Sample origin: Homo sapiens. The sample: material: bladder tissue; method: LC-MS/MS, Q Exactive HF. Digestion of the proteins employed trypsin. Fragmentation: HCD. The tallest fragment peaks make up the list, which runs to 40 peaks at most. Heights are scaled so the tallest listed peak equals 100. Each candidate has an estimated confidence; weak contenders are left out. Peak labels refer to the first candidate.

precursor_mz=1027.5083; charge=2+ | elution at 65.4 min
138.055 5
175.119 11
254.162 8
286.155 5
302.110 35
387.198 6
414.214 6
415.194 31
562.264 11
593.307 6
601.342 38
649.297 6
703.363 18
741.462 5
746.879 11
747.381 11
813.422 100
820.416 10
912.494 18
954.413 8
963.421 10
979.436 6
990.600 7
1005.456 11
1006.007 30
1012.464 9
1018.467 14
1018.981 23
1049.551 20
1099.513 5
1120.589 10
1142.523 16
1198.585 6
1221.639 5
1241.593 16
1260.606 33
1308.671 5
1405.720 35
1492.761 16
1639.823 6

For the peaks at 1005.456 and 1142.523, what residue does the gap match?
Gap of 137.067 observed, consistent with residue mass 137.059 for histidine (H).

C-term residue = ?
Arginine (R).

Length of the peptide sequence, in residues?
Length: 21 residues.

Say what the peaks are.
175.119: y1 +R, 601.342: y6, 813.422: y8 +PD, 912.494: y9 +V, 1049.551: y10 +H, 1120.589: y11 +A, 1221.639: y12 +T, 1308.671: y13 +S, 1405.720: y14 +P, 703.363: y14++, 1492.761: y15 +S, 746.879: y15++, 1639.823: y16 +F, 820.416: y16++, 302.110: b4, 415.194: b5 +L, 562.264: b6 +F, 649.297: b7 +S, 1005.456: b11, 1142.523: b12 +H, 1241.593: b13 +V, 286.155: y2-NH3, 387.198: a5, 593.307: internal-PSTAHV, 747.381: y15++ M+1

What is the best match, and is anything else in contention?
(carb)-GSGGLFSPSTAHVPDGALGQR
Probability correct: 99%

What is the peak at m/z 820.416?
Ion: y16++. m/z: 820.416. Corresponds to the last 16 residues (FSPSTAHVPDGALGQR), charge 2+.